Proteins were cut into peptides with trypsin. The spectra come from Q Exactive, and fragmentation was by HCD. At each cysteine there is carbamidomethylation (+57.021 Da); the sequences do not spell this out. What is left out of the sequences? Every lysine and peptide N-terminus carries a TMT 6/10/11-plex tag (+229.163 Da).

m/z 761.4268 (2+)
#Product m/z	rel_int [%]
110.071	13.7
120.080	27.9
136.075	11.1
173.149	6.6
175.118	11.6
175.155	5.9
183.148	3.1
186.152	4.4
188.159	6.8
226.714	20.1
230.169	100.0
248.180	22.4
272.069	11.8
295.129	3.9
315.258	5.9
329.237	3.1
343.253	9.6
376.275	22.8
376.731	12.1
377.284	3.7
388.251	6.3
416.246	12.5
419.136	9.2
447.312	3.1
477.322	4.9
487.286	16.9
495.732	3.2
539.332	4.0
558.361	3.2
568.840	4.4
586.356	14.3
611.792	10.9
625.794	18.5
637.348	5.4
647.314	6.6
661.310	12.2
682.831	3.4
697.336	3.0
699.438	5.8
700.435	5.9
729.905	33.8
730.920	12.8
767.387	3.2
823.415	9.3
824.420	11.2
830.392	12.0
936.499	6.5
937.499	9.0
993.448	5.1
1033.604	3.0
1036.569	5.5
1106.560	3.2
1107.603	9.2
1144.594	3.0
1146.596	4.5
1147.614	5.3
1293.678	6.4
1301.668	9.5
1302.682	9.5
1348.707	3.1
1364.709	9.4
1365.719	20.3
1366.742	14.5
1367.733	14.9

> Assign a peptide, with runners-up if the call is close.
WAVLGECTK
ID confidence: 99%

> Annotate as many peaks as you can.
230.17 tag ion; 376.28 y(1); 377.28 y(1) M+1; 388.25 a(1); 416.25 b(1); 477.32 y(2); 487.29 b(2); 558.36 a(3); 586.36 b(3); 637.35 y(3); 699.44 b(4); 823.42 y(5); 936.50 y(6)

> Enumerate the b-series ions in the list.
b1, b2, b3 and b4.

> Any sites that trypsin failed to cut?
Zero missed sites.

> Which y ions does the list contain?
y1, y2, y3, y5 and y6.